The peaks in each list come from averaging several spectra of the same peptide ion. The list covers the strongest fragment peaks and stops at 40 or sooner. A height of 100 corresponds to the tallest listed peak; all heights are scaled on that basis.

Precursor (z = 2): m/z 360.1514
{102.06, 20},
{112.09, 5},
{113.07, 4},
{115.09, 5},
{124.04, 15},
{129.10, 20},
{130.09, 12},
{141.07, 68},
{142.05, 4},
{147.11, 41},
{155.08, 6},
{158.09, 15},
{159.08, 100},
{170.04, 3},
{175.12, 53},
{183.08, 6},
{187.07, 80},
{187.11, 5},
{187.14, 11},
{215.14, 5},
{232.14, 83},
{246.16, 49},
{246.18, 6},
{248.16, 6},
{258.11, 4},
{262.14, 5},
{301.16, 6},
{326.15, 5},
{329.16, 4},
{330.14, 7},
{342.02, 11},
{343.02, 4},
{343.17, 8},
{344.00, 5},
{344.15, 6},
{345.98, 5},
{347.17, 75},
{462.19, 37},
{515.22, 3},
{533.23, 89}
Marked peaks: 175.12 is y_1; 232.14 is y_2; 347.17 is y_3; 462.19 is y_4; 533.23 is y_5; 187.07 is b_2; 258.11 is b_3; 158.09 is y_1-NH3; 329.16 is y_3-H2O; 330.14 is y_3-NH3; 515.22 is y_5-H2O; 159.08 is a_2; 102.06 is imm. E; 112.09 is imm. R-NH3
Leading candidate: GEADN(deam)GR, probability 0.99
Mods: deamidation on N5
Formula: C26H42N10O14
Calculated mass: 718.2882 Da
From protein: Phosphopentomutase (deoB, P0A6K6)
Location: 41-47

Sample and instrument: The sample material stems from Escherichia coli. For these spectra the fragmentation method was HCD.